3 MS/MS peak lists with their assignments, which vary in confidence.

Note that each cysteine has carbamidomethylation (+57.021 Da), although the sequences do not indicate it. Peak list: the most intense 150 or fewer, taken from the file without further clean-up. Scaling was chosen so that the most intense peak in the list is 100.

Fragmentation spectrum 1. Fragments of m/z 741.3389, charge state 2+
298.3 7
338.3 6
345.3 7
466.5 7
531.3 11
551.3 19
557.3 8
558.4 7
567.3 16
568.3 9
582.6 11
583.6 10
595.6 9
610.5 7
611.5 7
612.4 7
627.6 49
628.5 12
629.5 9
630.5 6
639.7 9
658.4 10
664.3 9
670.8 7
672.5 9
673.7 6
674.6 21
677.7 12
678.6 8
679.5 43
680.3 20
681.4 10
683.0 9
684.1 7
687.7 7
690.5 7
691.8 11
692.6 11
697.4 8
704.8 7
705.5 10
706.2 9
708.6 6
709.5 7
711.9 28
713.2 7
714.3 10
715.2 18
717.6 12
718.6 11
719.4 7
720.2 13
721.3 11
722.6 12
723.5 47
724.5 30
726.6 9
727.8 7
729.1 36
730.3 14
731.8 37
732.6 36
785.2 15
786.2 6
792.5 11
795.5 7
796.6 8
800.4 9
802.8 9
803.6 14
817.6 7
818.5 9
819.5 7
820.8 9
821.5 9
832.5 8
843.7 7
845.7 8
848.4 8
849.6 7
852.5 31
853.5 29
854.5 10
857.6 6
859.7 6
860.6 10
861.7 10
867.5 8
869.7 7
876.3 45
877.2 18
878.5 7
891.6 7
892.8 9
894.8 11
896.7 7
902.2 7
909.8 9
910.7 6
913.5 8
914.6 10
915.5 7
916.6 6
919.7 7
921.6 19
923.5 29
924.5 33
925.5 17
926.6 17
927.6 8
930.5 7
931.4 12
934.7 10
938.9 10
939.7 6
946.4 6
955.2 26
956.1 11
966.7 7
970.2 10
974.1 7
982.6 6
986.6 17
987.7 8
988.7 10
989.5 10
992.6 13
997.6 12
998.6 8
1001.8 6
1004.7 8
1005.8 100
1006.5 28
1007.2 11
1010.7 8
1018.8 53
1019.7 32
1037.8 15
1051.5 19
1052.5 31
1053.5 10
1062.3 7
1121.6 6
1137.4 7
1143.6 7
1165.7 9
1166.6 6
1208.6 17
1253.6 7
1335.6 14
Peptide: SWSEAEIQCMIK
Probability: 0.80
Runners-up: something unlisted 0.20
Observed mass: 1480.663 Da
Ion assignments:
551.3 y4
679.5 y5
792.5 y6
921.6 y7
992.6 y8
1121.6 y9
1208.6 y10
690.5 b6
803.6 b7
931.4 b8
1335.6 b11
913.5 b8-H2O

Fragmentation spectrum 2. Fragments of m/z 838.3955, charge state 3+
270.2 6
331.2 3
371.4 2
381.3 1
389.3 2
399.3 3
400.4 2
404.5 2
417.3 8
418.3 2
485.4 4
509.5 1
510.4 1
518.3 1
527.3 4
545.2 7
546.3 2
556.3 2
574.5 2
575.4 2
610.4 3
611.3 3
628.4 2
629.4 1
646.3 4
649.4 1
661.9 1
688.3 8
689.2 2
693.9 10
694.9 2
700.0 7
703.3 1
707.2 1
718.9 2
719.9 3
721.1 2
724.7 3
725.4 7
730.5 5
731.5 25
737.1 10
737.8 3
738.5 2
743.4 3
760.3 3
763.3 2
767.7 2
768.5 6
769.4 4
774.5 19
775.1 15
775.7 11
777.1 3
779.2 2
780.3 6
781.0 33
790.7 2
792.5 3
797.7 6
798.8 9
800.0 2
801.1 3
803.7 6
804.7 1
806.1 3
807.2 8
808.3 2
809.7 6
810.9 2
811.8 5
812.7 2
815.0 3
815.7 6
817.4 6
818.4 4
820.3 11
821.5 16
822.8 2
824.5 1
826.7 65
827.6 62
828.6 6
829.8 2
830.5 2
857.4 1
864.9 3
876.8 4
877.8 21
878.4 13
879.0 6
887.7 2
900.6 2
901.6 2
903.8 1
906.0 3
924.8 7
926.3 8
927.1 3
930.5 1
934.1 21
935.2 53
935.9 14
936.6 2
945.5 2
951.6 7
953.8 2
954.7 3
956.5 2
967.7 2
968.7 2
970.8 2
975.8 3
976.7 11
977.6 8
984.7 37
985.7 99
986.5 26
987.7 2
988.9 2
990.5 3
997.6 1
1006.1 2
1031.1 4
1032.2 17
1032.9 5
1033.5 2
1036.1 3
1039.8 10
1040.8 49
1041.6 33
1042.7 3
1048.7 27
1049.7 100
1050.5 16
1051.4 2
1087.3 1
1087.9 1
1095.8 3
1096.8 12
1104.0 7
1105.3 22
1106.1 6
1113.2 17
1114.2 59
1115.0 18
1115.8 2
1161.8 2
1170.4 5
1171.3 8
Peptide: no reliable match
Observed mass: 2512.165 Da

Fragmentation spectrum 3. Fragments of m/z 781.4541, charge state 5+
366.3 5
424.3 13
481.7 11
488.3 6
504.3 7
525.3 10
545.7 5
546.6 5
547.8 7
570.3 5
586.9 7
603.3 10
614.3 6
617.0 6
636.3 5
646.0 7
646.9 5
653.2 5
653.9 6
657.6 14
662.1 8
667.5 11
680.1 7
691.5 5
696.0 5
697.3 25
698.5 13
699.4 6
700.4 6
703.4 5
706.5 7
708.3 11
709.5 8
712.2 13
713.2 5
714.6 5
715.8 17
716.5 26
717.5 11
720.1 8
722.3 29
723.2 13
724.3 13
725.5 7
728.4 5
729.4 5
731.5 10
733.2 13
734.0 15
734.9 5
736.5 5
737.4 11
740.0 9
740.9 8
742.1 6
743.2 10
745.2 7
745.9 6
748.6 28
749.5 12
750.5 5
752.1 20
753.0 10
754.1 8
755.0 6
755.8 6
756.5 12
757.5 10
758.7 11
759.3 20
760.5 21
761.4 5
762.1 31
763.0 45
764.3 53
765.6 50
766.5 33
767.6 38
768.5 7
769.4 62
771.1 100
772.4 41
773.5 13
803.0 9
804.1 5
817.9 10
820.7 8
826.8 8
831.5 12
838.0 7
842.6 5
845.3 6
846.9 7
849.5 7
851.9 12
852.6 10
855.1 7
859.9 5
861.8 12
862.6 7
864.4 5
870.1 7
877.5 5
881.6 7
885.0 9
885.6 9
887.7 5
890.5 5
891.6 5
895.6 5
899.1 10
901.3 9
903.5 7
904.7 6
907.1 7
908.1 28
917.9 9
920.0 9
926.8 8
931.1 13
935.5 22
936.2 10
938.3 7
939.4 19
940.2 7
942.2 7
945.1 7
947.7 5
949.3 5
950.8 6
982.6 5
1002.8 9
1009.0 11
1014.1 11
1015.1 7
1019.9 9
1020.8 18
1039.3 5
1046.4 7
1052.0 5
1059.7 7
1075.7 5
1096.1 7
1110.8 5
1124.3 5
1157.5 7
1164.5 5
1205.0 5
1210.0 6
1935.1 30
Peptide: no reliable match
Observed mass: 3902.234 Da

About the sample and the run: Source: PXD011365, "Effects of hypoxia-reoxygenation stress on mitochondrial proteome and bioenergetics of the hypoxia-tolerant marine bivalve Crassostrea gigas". Species of origin: Magallana gigas. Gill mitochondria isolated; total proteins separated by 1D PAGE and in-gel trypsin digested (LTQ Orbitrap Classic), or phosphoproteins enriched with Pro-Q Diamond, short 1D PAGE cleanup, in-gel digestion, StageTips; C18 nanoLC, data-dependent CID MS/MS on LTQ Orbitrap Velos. Sample conditions: material: gill mitochondria; extract: phosphoprotein-enriched mitochondrial proteins. Protein digestion was performed with trypsin. The fragment scans are low resolution (about ±0.5 m/z).